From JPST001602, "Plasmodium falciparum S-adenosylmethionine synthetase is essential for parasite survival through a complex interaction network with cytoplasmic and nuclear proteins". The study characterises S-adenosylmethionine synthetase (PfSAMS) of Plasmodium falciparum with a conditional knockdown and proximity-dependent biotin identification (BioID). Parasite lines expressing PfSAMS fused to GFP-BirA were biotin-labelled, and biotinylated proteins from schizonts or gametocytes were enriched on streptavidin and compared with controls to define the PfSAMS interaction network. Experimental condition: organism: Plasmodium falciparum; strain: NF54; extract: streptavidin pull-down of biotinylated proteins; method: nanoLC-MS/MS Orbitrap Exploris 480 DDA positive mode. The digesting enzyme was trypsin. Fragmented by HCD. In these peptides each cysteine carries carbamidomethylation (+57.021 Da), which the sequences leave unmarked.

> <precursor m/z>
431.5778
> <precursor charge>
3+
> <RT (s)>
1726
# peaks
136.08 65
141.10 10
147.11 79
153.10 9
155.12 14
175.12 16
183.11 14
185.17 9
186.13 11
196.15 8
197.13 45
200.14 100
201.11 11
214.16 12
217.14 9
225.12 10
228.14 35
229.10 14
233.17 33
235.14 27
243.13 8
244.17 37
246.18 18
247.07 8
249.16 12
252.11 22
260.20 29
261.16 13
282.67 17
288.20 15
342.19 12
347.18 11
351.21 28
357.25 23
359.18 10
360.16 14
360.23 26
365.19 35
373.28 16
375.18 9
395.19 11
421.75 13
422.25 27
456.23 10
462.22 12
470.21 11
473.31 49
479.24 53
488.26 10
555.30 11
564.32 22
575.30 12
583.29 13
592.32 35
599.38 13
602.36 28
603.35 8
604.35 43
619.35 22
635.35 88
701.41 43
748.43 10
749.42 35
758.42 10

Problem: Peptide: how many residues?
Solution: Residues: 11.

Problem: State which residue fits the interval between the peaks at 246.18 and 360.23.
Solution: The residue matching the gap of 114.05 is asparagine (N), residue mass 114.04.

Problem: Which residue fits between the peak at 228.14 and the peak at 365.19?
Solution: Gap 137.05: histidine (H), residue mass 137.06.

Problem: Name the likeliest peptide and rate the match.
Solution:
* NLHNLPMLNVK | 99%

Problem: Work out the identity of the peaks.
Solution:
147.11,y1
200.14,a2
228.14,b2
246.18,y2
342.19,LPM internal
347.18,b3-18
351.21,y6(2+)
359.18,MLN internal
360.23,y3
365.19,b3
456.23,NLPM internal
462.22,b4-17
473.31,y4
479.24,b4
555.30,PMLNV internal
592.32,b5
604.35,y5
701.41,y6